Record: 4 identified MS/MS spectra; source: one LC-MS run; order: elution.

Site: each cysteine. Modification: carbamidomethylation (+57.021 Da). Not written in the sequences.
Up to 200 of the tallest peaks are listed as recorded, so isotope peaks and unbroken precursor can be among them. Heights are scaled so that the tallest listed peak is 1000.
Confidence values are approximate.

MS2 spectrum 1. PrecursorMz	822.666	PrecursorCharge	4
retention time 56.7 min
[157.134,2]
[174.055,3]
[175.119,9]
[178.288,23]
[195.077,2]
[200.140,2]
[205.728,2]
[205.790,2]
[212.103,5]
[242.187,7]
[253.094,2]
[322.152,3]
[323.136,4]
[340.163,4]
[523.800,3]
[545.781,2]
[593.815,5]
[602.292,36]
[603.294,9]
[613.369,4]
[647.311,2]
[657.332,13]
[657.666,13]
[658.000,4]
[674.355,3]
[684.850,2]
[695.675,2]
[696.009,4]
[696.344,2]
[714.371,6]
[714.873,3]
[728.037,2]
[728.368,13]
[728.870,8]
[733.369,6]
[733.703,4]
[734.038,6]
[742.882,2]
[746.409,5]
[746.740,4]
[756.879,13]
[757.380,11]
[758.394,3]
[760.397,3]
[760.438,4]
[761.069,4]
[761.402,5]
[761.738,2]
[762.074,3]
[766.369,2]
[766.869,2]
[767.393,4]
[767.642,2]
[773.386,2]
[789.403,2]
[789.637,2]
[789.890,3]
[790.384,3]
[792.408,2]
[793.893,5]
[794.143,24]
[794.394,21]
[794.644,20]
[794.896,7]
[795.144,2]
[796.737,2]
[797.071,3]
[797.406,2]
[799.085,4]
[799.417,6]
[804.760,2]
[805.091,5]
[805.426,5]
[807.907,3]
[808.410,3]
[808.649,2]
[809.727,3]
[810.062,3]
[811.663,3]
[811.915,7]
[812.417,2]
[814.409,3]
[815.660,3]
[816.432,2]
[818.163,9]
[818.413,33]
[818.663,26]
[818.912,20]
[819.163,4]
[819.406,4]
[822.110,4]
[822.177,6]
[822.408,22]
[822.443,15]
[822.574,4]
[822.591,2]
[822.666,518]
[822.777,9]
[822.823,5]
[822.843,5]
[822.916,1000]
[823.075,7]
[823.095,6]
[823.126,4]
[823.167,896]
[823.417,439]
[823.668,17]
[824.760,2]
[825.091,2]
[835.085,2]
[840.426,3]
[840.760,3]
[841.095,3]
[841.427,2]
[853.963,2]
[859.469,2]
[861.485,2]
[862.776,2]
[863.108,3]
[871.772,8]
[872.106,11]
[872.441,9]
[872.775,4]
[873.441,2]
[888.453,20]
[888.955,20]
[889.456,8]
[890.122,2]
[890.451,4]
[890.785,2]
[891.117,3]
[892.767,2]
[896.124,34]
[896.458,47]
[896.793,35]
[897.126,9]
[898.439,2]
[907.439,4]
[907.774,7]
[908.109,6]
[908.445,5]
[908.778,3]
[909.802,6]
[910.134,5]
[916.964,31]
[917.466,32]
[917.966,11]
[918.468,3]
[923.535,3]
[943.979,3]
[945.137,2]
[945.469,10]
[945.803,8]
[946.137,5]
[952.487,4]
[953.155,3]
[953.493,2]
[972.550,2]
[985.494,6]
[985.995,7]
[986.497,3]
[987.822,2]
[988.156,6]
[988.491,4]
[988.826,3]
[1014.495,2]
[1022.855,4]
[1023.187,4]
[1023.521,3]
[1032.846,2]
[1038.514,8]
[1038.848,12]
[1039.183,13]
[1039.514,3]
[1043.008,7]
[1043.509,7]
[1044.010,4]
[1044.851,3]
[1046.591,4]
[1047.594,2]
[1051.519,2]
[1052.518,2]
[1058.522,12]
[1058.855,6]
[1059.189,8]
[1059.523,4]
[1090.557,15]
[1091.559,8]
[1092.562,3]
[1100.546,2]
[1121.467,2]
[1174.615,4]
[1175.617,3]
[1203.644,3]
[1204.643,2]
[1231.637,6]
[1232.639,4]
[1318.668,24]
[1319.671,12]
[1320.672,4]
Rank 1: RIETLFTNDLDHGPYISETLRVDPTNDR (probable)
Peak annotations:
ion	m/z
y1	175.119
int DH	253.094
b9^2	545.781
y10^2	593.815
y5	602.292
y5+i	603.294
b5	613.369
y17^3	657.332
y17^3+i	657.666
y17^3+2i	658.000
y18^3	695.675
y18^3+i	696.009
y18^3+2i	696.344
b12^2	728.368
b12^2+i	728.870
y19^3	733.369
y19^3+i	733.703
y19^3+2i	734.038
b13^2	756.879
b13^2+i	757.380
y13^2	758.394
b6	760.438
y21^3	809.727
y21^3+i	810.062
precursor-H2O^4	818.163
precursor-NH3^4	818.413
precursor-NH3^4+i	818.663
precursor-NH3^4+2i	818.912
precursor-NH3^4+3i	819.163
precursor^4	822.666
b21^3	824.760
b21^3+i	825.091
b7	861.485
y15^2	888.453
y15^2+i	888.955
y15^2+2i	889.456
b23^3	896.124
b23^3+i	896.458
b23^3+2i	896.793
b23^3+3i	897.126
y16^2	916.964
y16^2+i	917.466
y16^2+2i	917.966
y16^2+3i	918.468
y17^2	985.494
y17^2+i	985.995
y17^2+2i	986.497
b27^3	1038.514
b27^3+i	1038.848
b27^3+2i	1039.183
b27^3+3i	1039.514
y18^2	1043.008
y18^2+i	1043.509
y18^2+2i	1044.010
b18^2	1051.519
b9	1090.557
b9+i	1091.559
b9+2i	1092.562
b10	1203.644
b10+i	1204.643
b11	1318.668
b11+i	1319.671
b11+2i	1320.672

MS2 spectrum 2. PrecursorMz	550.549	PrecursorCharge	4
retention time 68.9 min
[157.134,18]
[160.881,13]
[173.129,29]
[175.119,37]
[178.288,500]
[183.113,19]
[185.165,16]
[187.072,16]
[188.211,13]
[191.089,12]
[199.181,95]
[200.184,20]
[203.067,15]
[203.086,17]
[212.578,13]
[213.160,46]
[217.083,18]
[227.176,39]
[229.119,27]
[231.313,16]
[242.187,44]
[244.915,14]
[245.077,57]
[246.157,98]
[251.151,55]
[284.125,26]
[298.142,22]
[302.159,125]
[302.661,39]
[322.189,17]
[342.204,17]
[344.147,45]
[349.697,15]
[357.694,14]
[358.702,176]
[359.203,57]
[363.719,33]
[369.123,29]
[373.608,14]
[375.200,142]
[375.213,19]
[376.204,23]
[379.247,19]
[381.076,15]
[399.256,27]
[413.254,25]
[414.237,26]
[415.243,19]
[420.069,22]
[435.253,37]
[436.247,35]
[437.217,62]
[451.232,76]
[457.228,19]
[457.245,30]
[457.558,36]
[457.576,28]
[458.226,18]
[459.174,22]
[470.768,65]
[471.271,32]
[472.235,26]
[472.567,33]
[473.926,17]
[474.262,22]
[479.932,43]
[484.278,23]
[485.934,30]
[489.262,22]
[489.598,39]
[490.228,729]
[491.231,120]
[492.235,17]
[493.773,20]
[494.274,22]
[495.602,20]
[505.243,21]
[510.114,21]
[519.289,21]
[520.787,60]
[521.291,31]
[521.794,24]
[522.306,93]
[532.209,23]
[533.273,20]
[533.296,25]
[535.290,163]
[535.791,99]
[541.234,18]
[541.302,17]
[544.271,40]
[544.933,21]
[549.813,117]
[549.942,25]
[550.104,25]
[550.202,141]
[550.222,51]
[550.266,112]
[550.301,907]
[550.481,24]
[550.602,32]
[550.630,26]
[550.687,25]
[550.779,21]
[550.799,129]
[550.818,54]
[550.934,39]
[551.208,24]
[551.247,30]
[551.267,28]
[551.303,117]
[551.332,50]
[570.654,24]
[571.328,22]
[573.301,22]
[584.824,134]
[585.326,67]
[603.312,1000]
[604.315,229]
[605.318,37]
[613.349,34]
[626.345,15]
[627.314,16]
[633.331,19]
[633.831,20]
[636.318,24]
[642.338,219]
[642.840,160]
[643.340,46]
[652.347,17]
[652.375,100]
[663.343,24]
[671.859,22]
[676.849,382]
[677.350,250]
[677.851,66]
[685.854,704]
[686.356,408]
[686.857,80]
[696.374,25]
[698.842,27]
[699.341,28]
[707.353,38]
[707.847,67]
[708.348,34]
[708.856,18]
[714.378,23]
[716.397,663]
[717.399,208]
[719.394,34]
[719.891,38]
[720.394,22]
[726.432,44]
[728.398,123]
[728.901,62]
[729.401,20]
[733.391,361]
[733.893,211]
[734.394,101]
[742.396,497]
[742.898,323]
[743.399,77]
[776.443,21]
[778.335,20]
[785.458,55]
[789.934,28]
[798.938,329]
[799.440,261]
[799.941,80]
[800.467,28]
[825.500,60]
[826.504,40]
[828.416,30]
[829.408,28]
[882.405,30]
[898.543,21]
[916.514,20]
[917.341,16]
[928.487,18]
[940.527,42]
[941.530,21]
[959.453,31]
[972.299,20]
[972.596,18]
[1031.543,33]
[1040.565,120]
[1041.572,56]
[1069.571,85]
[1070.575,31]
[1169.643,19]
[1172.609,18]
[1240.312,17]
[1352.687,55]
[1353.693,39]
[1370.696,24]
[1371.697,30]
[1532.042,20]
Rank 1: KLHYALVDEVDSILIDEAR (secure)
Peak annotations:
ion	m/z
y1	175.119
int LV-CO	185.165
int IL-CO	199.181
int IL-CO+i	200.184
int DS	203.067
int LV	213.160
int DE-CO	217.083
int IL	227.176
int EV	229.119
b2	242.187
int DE	245.077
y2	246.157
int LH	251.151
y5^2	302.159
y5^2+i	302.661
int LID	342.204
int VDE	344.147
y6-H2O^2	349.697
y6^2	358.702
y6^2+i	359.203
b6^2	363.719
y3	375.200
y3+i	376.204
b3	379.247
b7^2	413.254
int LVDE	457.228
int DEVD	459.174
b8^2	470.768
b8^2+i	471.271
y4	490.228
y4+i	491.231
y4+2i	492.235
b9^2	535.290
b9^2+i	535.791
b15^3	570.654
b10^2	584.824
b10^2+i	585.326
y5	603.312
y5+i	604.315
y5+2i	605.318
b5	613.349
b11-H2O^2	633.331
b11-NH3^2	633.831
b11^2	642.338
b11^2+i	642.840
b11^2+2i	643.340
b12-H2O^2	676.849
b12-H2O^2+i	677.350
b12-H2O^2+2i	677.851
b12^2	685.854
b12^2+i	686.356
b12^2+2i	686.857
y6	716.397
y6+i	717.399
b6	726.432
b13-H2O^2	733.391
b13-H2O^2+i	733.893
b13-H2O^2+2i	734.394
b13^2	742.396
b13^2+i	742.898
b13^2+2i	743.399
b14-H2O^2	789.934
b14^2	798.938
b14^2+i	799.440
b14^2+2i	799.941
b7	825.500
b7+i	826.504
y8	916.514
b8	940.527
b8+i	941.530
y9	1031.543
a9	1041.572
b9	1069.571
b9+i	1070.575
b12-H2O	1352.687
b12-H2O+i	1353.693
b12	1370.696
b12+i	1371.697

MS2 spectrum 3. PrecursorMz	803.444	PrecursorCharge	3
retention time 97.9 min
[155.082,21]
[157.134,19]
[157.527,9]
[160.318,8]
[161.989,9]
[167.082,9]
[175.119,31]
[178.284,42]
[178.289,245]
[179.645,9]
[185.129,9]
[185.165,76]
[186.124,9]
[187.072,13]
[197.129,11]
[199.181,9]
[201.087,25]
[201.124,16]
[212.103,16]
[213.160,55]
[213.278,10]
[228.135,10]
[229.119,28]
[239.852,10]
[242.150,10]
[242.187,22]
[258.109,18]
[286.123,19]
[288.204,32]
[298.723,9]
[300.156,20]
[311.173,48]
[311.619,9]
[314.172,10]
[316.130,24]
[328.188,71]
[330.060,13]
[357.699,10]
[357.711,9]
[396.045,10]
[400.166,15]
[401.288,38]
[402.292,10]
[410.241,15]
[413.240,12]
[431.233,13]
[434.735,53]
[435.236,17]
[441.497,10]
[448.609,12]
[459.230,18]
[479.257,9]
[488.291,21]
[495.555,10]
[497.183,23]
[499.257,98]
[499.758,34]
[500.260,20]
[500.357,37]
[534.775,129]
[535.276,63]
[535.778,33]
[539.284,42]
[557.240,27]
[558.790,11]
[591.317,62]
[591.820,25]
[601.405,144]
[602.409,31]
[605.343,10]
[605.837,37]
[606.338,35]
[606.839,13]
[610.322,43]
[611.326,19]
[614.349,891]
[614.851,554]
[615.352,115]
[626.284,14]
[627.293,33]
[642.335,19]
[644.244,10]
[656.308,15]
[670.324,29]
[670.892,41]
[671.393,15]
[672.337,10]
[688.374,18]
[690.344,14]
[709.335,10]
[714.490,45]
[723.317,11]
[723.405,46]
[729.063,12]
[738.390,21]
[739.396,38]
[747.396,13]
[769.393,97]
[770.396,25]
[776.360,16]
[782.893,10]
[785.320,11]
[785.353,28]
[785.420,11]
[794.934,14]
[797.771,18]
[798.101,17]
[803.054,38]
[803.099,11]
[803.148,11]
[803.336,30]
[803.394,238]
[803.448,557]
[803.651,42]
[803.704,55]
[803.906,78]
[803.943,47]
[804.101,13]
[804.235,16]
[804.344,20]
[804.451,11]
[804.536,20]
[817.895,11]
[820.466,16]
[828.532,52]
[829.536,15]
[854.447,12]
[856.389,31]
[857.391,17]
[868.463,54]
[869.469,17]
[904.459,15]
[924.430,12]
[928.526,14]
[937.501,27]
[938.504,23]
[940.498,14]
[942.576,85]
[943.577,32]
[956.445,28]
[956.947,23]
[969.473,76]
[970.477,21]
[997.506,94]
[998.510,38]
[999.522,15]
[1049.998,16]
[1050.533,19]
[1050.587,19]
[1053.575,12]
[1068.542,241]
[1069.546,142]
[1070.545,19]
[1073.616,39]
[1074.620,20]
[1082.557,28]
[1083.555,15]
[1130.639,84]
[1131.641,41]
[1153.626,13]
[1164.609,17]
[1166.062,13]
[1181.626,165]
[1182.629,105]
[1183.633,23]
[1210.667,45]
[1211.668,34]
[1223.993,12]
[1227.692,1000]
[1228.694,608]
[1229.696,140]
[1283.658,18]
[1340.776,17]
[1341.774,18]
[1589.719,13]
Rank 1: LVDMPNVVEAIPGMNNITVILR (secure)
Peak annotations:
ion	m/z
int PG	155.082
int AI-CO	157.134
y1	175.119
int AI	185.129
a2	185.165
int EA	201.087
int TV	201.124
int PN	212.103
b2	213.160
int NI	228.135
int VE	229.119
int PGM	286.123
y2	288.204
int VEA	300.156
int PNV	311.173
int EAI	314.172
b3	328.188
int PGMN	400.166
y3	401.288
y3+i	402.292
int PNVV	410.241
int VEAI	413.240
a4	431.233
b4	459.230
y4	500.357
int PNVVE	539.284
y5	601.405
y5+i	602.409
y11-H2O^2	605.343
y11-NH3^2	605.837
y11-NH3^2+i	606.338
y11-NH3^2+2i	606.839
int PNVVEA	610.322
int PNVVEA+i	611.326
y11^2	614.349
y11^2+i	614.851
y11^2+2i	615.352
int PGMNNI	627.293
b6	670.324
y12^2	670.892
y12^2+i	671.393
y6	714.490
b7	769.393
b7+i	770.396
precursor-NH3^3	797.771
precursor-NH3^3+i	798.101
y15^2	820.466
y7	828.532
y7+i	829.536
b8	868.463
b8+i	869.469
y8	942.576
y8+i	943.577
b9	997.506
b9+i	998.510
b9+2i	999.522
b10-H2O	1050.533
b10	1068.542
b10+i	1069.546
b10+2i	1070.545
y9	1073.616
y9+i	1074.620
y10	1130.639
y10+i	1131.641
a11	1153.626
b11-NH3	1164.609
b11	1181.626
b11+i	1182.629
b11+2i	1183.633
y11-NH3	1210.667
y11-NH3+i	1211.668
y11	1227.692
y11+i	1228.694
y11+2i	1229.696
y12	1340.776
y12+i	1341.774

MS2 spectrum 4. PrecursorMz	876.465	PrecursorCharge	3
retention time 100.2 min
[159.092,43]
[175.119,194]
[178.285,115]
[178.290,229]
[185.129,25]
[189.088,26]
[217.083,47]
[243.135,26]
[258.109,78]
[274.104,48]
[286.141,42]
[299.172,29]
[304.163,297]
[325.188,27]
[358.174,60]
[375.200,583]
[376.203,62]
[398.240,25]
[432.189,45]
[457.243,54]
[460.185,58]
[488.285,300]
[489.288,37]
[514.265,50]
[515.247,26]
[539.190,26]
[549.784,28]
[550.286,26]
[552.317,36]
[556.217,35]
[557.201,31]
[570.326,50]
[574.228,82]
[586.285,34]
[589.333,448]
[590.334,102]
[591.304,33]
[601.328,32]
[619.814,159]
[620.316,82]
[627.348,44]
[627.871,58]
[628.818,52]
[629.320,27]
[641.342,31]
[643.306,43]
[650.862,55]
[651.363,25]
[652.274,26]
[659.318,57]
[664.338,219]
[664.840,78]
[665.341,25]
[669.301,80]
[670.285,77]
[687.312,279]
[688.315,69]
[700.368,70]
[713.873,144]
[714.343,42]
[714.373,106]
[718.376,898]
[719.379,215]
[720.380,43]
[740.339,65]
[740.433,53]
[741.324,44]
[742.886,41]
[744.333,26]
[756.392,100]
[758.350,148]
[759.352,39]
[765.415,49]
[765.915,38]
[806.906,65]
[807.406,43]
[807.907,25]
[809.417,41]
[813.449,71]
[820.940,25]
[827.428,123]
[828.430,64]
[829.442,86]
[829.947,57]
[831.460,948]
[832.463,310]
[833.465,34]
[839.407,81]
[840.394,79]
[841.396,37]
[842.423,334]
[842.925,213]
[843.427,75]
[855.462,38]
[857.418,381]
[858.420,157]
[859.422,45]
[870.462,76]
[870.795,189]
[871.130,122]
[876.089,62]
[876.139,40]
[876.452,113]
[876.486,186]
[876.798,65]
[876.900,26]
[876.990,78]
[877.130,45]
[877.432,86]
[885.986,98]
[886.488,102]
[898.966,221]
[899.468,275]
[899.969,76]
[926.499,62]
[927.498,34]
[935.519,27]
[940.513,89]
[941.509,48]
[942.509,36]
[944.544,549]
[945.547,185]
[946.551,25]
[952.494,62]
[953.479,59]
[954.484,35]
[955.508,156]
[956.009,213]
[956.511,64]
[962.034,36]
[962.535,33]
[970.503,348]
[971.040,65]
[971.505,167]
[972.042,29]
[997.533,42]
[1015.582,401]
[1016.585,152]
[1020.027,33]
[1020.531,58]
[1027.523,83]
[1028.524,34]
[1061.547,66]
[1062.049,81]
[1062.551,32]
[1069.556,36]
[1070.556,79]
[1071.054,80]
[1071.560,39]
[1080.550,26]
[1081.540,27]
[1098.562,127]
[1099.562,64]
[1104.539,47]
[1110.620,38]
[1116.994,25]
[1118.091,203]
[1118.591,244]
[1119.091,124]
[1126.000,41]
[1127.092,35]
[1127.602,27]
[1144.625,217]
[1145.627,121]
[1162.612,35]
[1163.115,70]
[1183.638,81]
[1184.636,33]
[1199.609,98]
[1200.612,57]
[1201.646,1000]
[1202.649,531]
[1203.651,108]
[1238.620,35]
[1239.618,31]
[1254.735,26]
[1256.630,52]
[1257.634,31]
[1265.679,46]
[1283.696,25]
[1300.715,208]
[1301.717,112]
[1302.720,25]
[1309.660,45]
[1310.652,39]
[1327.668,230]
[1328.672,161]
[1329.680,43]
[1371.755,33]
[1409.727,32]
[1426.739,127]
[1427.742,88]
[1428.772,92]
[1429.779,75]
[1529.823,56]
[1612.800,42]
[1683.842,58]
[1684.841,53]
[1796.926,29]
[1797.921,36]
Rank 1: SEGWNIAVLGATGAVGEALLETLAER (secure)
Peak annotations:
ion	m/z
W immonium	159.092
y1	175.119
int IA	185.129
a2	189.088
b2	217.083
int LE	243.135
int GEA	258.109
b3	274.104
int VGE	286.141
int NIA	299.172
y2	304.163
y3-NH3	358.174
y3	375.200
y3+i	376.203
int NIAV	398.240
a4	432.189
b4	460.185
y4	488.285
y4+i	489.288
b5-H2O	556.217
b5-NH3	557.201
b5	574.228
y5	589.333
y5+i	590.334
y11^2	601.328
y12^2	650.862
y12^2+i	651.363
a6	659.318
b6-H2O	669.301
b6-NH3	670.285
b6	687.312
b6+i	688.315
y6-H2O	700.368
y6	718.376
y6+i	719.379
y6+2i	720.380
b7-H2O	740.339
b7-NH3	741.324
b7	758.350
b7+i	759.352
y15^2	765.415
y15^2+i	765.915
y7-H2O	813.449
y17^2	829.442
y17^2+i	829.947
y7	831.460
y7+i	832.463
y7+2i	833.465
b8-H2O	839.407
b8-NH3	840.394
b8-NH3+i	841.396
b8	857.418
b8+i	858.420
b8+2i	859.422
precursor-H2O^3	870.462
precursor-NH3^3	870.795
precursor-NH3^3+i	871.130
y18^2	885.986
y18^2+i	886.488
y19^2	935.519
a9	942.509
y8	944.544
y8+i	945.547
y8+2i	946.551
b9-H2O	952.494
b9-NH3	953.479
b9-NH3+i	954.484
y20-H2O^2	962.034
y20-H2O^2+i	962.535
b9	970.503
y20^2	971.040
b9+i	971.505
y9	1015.582
y9+i	1016.585
b10	1027.523
b10+i	1028.524
b11-H2O	1080.550
b11-NH3	1081.540
b11	1098.562
b11+i	1099.562
y10	1144.625
y10+i	1145.627
y11-H2O	1183.638
y11-H2O+i	1184.636
b12	1199.609
b12+i	1200.612
y11	1201.646
y11+i	1202.649
y11+2i	1203.651
b13-H2O	1238.620
b13-H2O+i	1239.618
b13	1256.630
b13+i	1257.634
y12-NH3	1283.696
y12	1300.715
y12+i	1301.717
y12+2i	1302.720
b14-H2O	1309.660
b14-H2O+i	1310.652
b14	1327.668
b14+i	1328.672
b14+2i	1329.680
y13	1371.755
b15	1426.739
b15+i	1427.742
y14	1428.772
y14+i	1429.779
y15	1529.823
b17	1612.800
b18	1683.842
b18+i	1684.841
b19	1796.926
b19+i	1797.921

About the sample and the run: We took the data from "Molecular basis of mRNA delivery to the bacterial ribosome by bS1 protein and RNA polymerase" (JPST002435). Source species: Escherichia coli. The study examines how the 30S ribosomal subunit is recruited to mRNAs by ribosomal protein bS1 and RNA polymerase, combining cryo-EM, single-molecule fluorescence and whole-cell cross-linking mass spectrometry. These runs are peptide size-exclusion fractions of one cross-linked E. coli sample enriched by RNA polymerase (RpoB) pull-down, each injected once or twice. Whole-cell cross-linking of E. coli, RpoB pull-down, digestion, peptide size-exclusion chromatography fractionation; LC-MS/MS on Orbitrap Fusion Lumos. Recorded for this sample: fraction: peptide SEC fraction 7. Proteolytic enzyme: trypsin. Instrument and fragmentation method: Orbitrap Fusion Lumos, HCD.